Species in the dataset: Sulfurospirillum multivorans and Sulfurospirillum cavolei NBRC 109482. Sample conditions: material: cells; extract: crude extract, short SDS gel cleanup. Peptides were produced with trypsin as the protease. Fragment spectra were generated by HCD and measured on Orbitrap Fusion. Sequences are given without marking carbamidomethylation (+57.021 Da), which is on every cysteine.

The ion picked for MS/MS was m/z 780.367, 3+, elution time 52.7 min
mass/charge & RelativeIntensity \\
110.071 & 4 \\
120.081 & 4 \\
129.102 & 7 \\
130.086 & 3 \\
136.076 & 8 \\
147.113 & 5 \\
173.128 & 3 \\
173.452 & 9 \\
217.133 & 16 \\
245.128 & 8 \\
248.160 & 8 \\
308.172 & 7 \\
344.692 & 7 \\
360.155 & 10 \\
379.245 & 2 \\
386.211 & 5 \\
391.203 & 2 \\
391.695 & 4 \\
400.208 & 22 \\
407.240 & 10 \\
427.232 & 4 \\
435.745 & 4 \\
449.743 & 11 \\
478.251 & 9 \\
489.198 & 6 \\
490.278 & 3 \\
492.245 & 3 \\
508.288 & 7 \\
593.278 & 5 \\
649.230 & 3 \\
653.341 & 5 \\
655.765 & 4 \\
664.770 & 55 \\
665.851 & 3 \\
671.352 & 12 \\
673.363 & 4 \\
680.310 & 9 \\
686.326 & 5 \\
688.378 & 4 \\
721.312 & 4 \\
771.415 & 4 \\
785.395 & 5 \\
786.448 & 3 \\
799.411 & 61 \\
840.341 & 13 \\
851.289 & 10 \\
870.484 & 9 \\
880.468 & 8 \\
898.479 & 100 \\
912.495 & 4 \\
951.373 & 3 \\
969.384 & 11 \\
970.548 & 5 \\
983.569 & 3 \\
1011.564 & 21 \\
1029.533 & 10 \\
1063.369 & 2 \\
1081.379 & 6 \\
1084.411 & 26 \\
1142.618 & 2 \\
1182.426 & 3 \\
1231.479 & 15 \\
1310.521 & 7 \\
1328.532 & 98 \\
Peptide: LGHVTYQVIPFDECSDTETK
Conf.: 99%
Alternative assignments: -
Formula: C102H155N25O36S
Bonds covered: 16 of 19
Taxon: Sulfurospirillum multivorans
Observed mass: 2338.079 Da
Peaks accounted for: 147.113 [y1], 248.160 [y2], 478.251 [y4], 593.278 [y5], 680.310 [y6], 840.341 [y7], 969.384 [y8], 1084.411 [y9], 1231.479 [y10], 1328.532 [y11], 664.770 [y11++], 721.312 [y12++], 308.172 [b3], 407.240 [b4], 508.288 [b5], 671.352 [b6], 799.411 [b7], 400.208 [b7++], 898.479 [b8], 449.743 [b8++], 1011.564 [b9], 129.102 [y1-H2O], 130.086 [y1-NH3], 951.373 [y8-H2O], 1310.521 [y11-H2O], 655.765 [y11-H2O++], 490.278 [b5-H2O], 653.341 [b6-H2O], 391.203 [b7-H2O++], 391.695 [b7-NH3++], 880.468 [b8-H2O], 379.245 [a4], 771.415 [a7], 870.484 [a8], 983.569 [a9], 217.133 [internal-PF-CO], 245.128 [internal-PF], 360.155 [internal-PFD], 489.198 [internal-PFDE], 492.245 [internal-VTYQ], 649.230 [internal-PFDEC], 110.071 [immonium H], 120.081 [immonium F], 136.076 [immonium Y]